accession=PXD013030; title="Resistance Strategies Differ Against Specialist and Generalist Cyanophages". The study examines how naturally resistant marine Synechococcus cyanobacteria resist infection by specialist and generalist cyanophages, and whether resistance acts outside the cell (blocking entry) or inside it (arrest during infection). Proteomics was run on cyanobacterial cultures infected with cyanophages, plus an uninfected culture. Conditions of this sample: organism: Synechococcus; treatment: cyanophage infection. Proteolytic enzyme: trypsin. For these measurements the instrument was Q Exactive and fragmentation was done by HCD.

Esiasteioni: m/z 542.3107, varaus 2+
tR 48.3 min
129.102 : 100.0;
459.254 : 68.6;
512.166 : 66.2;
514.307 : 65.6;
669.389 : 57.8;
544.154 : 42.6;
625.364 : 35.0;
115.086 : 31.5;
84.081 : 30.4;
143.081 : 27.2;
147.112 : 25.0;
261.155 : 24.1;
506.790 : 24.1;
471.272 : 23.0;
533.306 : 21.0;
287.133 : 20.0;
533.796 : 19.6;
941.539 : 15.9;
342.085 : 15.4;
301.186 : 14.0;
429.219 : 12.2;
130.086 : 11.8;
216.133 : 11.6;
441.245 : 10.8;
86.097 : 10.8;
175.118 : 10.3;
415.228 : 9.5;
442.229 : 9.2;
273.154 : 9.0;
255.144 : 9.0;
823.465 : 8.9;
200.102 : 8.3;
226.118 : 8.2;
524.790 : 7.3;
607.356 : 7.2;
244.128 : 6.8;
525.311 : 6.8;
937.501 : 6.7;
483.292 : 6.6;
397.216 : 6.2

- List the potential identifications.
  AAGSKPIPTNK
Certainty: 99%

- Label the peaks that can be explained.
  129.102 is y1-H2O, 459.254 is y4, 669.389 is y6, 625.364 is b7, 115.086 is a2, 84.081 is Imm-K-NH3, 143.081 is b2, 147.112 is y1, 261.155 is y2, 506.790 is y10++, 471.272 is y9++, 533.306 is p-H2O++, 287.133 is b4, 533.796 is p-NH3++, 941.539 is y9, 130.086 is y1-NH3, 216.133 is int SK, 441.245 is y4-H2O, 86.097 is Imm-L/I, 415.228 is b5, 442.229 is y4-NH3, 273.154 is int GSK, 255.144 is int GSK-H2O, 823.465 is b9, 200.102 is b3, 607.356 is b7-H2O, 244.128 is y2-NH3, 937.501 is b10, 397.216 is b5-H2O

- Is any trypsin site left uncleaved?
  No site was missed.

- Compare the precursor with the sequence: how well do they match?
  Error -1.4 ppm vs. calculated m/z 542.3115.

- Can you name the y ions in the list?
  y1, y2, y4, y6, y9 and y10.